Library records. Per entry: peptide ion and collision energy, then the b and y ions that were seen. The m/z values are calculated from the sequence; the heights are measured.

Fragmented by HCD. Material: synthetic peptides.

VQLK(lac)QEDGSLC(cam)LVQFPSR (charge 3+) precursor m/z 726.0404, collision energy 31
175.119 23 y1+
180.106 5 y3++
228.134 34 b2+
262.151 5 y2+
317.669 3 y5++
341.218 16 b3+
359.204 56 y3+
367.203 2 y6++
399.721 1 b6++
485.746 2 b8++
506.272 71 y4+
529.262 9 b9++
541.334 18 b4+
585.804 1 b10++
603.819 1 y10++
634.331 100 y5+
665.819 1 b11++
669.393 11 b5+
689.843 5 y12++
733.399 73 y6+
771.895 1 b13++
798.436 8 b6+
835.925 1 b14++
846.483 55 y7+
913.463 8 b7+
918.451 1 y15++
970.484 6 b8+
1006.514 2 y8+
1057.516 22 b9+
1170.600 8 b10+
1263.651 1 y11+
1330.631 1 b11+

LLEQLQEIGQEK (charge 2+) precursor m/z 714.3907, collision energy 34
147.113 31 y1+
227.175 82 b2+
276.155 21 y2+
356.218 16 b3+
404.214 8 y3+
461.235 100 y4+
484.277 21 b4+
574.320 55 y5+
597.361 9 b5+
703.362 66 y6+
831.421 55 y7+
944.505 80 y8+
1072.563 32 y9+
1201.606 54 y10+
1314.690 11 y11+

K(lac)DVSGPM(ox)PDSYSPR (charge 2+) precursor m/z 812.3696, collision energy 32
175.119 12 y1+
272.172 28 y2+
316.150 100 b2+
359.204 40 y3+
415.219 78 b3+
484.711 2 y8++
502.251 15 b4+
522.267 11 y4+
533.237 14 y9++
559.272 8 b5+
561.748 9 y10++
605.264 10 y11++
609.299 37 y5+
654.798 2 y12++
656.325 1 b6+
712.312 2 y13++
724.326 4 y6+
803.360 18 b7+
821.379 94 y7+
968.414 7 y8+
1065.467 21 y9+
1102.472 1 b10+
1122.488 41 y10+
1209.521 42 y11+
1308.589 6 y12+
1423.616 5 y13+

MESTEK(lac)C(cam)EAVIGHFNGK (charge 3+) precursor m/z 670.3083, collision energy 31
147.113 86 y1+
204.134 15 y2+
261.090 90 b2+
301.656 1 y5++
318.177 22 y3+
330.167 59 y6++
348.122 6 b3+
386.709 20 y7++
389.668 5 b6++
436.243 7 y8++
465.246 35 y4+
536.283 4 y10++
578.213 4 b5+
602.305 35 y5+
659.326 67 y6+
675.799 5 b11++
772.410 100 y7+
871.478 34 y8+
874.917 2 y15++
942.516 33 y9+
1071.558 15 y10+

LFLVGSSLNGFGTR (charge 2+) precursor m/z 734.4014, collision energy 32
175.119 25 y1+
261.160 97 b2+
276.167 2 y2+
333.188 2 y3+
374.244 32 b3+
473.312 4 b4+
537.278 6 y5+
651.321 16 y6+
764.405 9 y7+
851.437 17 y8+
938.469 12 y9+
995.490 100 y10+
1094.559 29 y11+
1207.643 15 y12+
1354.711 6 y13+

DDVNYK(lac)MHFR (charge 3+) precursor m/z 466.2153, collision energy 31
175.119 80 y1+
230.127 10 y3++
231.061 79 b2+
295.647 8 y4++
322.187 43 y2+
330.130 3 b3+
395.705 49 y5++
444.173 4 b4+
459.246 43 y3+
469.700 1 b7++
477.237 86 y6++
534.258 76 y7++
583.792 41 y8++
590.287 100 y4+
607.236 2 b5+
641.306 4 y9++
790.403 74 y5+
953.466 33 y6+
1067.509 9 y7+

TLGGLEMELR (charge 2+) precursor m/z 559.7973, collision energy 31
175.119 17 y1+
215.139 27 b2+
272.160 11 b3+
288.203 9 y2+
395.710 1 y6++
417.246 2 y3+
424.221 1 y7++
452.731 1 y8++
509.273 3 y9++
548.286 11 y4+
571.309 1 b6+
677.329 13 y5+
702.349 1 b7+
790.413 6 y6+
831.392 1 b8+
847.434 12 y7+
904.456 100 y8+
1017.540 1 y9+

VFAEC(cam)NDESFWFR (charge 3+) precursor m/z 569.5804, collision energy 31
175.119 84 y1+
247.144 39 b2+
254.637 1 y3++
318.181 36 b3+
322.187 49 y2+
447.224 20 b4+
508.267 100 y3+
607.254 2 b5+
630.759 4 y9++
655.335 77 y4+
721.297 1 b6+
742.367 81 y5+
836.324 15 b7+
871.410 15 y6+
986.437 14 y7+
1052.399 4 b9+
1100.480 7 y8+
1260.510 2 y9+
1389.553 1 y10+